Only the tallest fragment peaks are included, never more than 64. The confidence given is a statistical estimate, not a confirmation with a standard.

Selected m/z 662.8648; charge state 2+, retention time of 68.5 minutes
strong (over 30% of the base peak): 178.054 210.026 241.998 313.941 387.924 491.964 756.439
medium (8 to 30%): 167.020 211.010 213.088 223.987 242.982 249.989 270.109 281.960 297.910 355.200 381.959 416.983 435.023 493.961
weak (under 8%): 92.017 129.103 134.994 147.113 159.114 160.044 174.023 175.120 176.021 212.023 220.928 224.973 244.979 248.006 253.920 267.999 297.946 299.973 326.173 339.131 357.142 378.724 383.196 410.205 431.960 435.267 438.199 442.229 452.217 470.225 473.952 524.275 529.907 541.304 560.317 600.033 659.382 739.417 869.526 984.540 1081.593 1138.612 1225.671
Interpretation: VSGPDLPVGTQVR (confidence 0.99)
Modifications: none; Chemical formula: C57H97N17O19; Calculated monoisotopic mass: 1323.7147 Da; Observed mass: 1323.715 Da; Order not fixed by the main ion series: G9-V12
Annotated peaks:
159.114,a2
175.120,y1
270.109,internal GPD
326.173,internal PDL
355.200,internal PVGT
357.142,internal SGPD
378.724,y7 2+
383.196,internal GPDL
435.267,y8 2+
438.199,b5-H2O
541.304,y10 2+
560.317,y5
659.382,y6
739.417,y7-NH3
756.439,y7
869.526,y8
984.540,y9
1081.593,y10
1138.612,y11
1225.671,y12

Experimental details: Cleavage enzyme: trypsin. Data acquired on Q Exactive.